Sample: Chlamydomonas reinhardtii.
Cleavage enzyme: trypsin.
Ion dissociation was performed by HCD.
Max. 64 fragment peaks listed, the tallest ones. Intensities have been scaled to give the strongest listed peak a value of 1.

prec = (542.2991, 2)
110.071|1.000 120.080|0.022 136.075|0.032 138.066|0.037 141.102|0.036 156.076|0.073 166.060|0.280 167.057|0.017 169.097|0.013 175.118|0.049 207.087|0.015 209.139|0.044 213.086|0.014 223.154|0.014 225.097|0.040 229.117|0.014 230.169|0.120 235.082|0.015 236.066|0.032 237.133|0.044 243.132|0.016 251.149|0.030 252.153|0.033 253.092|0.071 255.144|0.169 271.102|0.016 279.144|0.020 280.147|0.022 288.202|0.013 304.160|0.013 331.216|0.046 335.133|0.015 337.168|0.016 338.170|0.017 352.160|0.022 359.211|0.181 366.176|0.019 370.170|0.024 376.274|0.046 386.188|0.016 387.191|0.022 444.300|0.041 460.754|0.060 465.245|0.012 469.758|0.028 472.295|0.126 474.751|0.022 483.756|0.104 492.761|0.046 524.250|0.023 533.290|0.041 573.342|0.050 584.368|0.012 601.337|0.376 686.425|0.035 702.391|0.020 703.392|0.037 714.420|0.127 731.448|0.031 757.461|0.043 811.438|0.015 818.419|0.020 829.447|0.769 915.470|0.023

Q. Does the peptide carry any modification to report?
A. Yes, modified as follows: a TMT 6/10/11-plex tag on the N-terminus.

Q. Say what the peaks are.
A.
| m/z | ion |
|---|---|
| 255.144 | y2 |
| 370.170 | y3 |
| 359.211 | b1 |
| 472.295 | b2 |
| 601.337 | b3 |
| 714.420 | b4 |
| 829.447 | b5 |
| 483.756 | b6++ |
| 237.133 | y2-H2O |
| 352.160 | y3-H2O |
| 465.245 | y4-H2O |
| 811.438 | b5-H2O |
| 474.751 | b6-H2O++ |
| 331.216 | a1 |
| 444.300 | a2 |
| 573.342 | a3 |
| 686.425 | a4 |
| 533.290 | prec-H2O++ |
| 225.097 | internal-DH-CO |
| 229.117 | internal-LD |
| 243.132 | internal-IE |
| 253.092 | internal-DH |
| 366.176 | internal-LDH |
| 110.071 | imm H |
| 230.169 | whole tag |

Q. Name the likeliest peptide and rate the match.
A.
1. [+229.1629]-EIELDHV	very strong